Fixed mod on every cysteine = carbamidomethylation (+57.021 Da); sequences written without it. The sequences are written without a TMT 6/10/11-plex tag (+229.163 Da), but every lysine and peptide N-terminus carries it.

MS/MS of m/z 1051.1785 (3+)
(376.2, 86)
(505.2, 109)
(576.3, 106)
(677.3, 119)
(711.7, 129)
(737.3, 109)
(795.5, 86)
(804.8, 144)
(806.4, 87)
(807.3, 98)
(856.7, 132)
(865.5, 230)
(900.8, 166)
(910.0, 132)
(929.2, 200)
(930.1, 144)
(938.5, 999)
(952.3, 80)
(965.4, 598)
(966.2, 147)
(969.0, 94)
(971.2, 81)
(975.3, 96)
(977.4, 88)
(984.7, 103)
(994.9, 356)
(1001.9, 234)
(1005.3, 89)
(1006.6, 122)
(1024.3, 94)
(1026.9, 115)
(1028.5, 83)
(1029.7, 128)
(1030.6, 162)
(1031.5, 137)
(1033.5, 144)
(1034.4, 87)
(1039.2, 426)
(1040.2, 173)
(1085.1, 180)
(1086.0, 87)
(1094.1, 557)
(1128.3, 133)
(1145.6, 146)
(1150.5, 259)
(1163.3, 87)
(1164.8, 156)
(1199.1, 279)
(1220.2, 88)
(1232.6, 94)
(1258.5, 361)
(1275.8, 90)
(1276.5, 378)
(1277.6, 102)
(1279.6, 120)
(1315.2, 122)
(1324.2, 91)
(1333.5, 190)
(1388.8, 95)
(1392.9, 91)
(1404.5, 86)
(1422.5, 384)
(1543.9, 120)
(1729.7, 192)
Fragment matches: 376.2 y1+ | 505.2 y2+ | 576.3 y3+ | 677.3 y4+ | 711.7 y12++ | 737.3 b5-H2O+ | 804.8 y13++ | 806.4 y5+ | 865.5 b14++ | 900.8 y15-H2O++ | 910.0 y15++ | 938.5 y16++ | 952.3 b17-H3PO4++ | 965.4 b7+ | 966.2 b7+ iso1 | 994.9 y17++ | 1001.9 b17++ | 1085.1 y19-H2O++ | 1094.1 y19++ | 1150.5 y9+ or y20++ | 1199.1 y21++ | 1258.5 b10-H2O+ | 1276.5 b10+ | 1277.6 b10+ iso1 | 1279.6 b23-H2O++ | 1315.2 b24-H2O++ | 1324.2 b24++ | 1333.5 b11+ | 1388.8 b25++ | 1404.5 y12-H2O+ | 1422.5 y12+ | 1543.9 b13+ | 1729.7 b14+
Putative peptide: SSS(+79.97)PSPLPTLGPLWGTNGDGDETAEK (confidence 60%); else SSSPS(+79.97)PLPTLGPLWGTNGDGDETAEK (confidence 20%); else SS(+79.97)SPSPLPTLGPLWGTNGDGDETAEK (confidence 15%)
The peaks do not settle the modification site.
From protein: GRB10-interacting GYF protein 1 (GIGYF1, O75420)
Protein positions: 366-391
Organism: Homo sapiens

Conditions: The origin of the sample is Homo sapiens. Sample details: material: liver biopsy; clinical group: chronic hepatitis C virus infection; treatment: before and after direct-acting antiviral therapy mixed in TMT plex. Run on Orbitrap Fusion. Expect fragment mass errors of up to 0.5 m/z.